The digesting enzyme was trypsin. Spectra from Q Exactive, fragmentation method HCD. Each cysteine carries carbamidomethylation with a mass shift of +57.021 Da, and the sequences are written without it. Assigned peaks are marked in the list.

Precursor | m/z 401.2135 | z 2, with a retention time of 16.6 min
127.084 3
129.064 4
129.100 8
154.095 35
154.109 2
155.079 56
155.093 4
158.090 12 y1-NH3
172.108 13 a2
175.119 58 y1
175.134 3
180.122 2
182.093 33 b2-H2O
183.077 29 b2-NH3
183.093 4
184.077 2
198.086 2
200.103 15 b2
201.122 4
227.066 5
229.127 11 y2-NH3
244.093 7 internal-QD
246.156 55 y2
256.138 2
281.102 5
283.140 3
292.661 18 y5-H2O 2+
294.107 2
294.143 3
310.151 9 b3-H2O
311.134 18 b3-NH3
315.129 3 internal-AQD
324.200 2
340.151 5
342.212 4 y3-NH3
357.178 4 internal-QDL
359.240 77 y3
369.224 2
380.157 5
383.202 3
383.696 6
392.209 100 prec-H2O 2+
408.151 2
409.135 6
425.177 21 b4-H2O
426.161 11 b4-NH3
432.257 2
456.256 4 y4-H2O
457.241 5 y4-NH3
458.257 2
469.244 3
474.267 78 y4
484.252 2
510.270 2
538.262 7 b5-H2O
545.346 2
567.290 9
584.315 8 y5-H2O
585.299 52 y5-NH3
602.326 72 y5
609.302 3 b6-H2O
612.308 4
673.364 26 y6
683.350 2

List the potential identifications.
#1 QAQDLAR [secure]